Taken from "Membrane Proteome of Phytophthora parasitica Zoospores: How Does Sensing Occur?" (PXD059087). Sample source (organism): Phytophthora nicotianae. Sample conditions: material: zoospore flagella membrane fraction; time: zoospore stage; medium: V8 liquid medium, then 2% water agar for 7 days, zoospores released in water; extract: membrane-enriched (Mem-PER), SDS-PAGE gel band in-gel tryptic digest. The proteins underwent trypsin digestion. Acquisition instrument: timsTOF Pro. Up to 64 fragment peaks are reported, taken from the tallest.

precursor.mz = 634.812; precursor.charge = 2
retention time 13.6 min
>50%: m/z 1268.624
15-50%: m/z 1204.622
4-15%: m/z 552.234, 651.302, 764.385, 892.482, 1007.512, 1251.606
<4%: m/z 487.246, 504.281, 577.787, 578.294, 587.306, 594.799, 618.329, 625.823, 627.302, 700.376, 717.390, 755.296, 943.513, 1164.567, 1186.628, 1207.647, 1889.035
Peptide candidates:
  NFDKIVEM(ox)EK (confidence 99%)
Mods: oxidation on M8 | Theoretical neutral mass: 1267.6118 Da | Share of listed intensity explained: 75% | Backbone bonds with an ion: 6 of 9 | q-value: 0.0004 | Measured neutral mass: 1267.609 Da
Annotated peaks: 552.234 (y4) | 651.302 (y5) | 764.385 (y6) | 892.482 (y7) | 1007.512 (y8) | 577.787 (y9^2) | 618.329 (b5) | 717.390 (b6) | 587.306 (y5-CH4SO) | 943.513 (y8-CH4SO) | 700.376 (b6-NH3) | 1268.624 (precursor)